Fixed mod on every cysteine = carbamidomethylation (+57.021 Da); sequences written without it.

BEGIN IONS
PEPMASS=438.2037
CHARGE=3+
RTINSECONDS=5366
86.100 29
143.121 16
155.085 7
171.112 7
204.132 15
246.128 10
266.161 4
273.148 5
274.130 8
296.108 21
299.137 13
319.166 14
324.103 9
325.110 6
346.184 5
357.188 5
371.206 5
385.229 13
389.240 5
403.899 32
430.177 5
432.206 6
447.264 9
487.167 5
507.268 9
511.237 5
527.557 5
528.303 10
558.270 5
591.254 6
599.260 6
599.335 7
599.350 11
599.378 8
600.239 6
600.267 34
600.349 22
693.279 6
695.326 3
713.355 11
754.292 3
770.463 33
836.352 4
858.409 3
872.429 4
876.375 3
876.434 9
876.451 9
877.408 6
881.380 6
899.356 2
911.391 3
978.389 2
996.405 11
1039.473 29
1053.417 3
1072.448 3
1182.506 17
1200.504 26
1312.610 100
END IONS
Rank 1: ICYYEHKDGK - high
Formula: C58H85N15O18S
Monoisotopic mass: 1311.5918 Da
Precursor error: -1.9 ppm
Cleavages seen: 7 of 9
Neutral mass: 1311.589 Da
Matched peaks:
204.13	y2
319.17	y3
447.26	y4
713.36	y6
357.19	y6²⁺
876.43	y7
1039.47	y8
600.27	y9²⁺
274.13	b2
600.24	b4
695.33	y6-H2O
858.41	y7-H2O
511.24	y8-H2O²⁺
1182.51	y9-NH3
591.25	y9-H2O²⁺
246.13	a2
432.21	parent-H2O³⁺
1312.61	parent
430.18	YEH internal
487.17	CYY internal
558.27	YEHK internal
86.10	imm L/I

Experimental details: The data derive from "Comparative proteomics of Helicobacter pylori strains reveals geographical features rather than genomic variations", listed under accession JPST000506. Sample conditions: organism: Helicobacter pylori. Proteolysis was carried out with trypsin.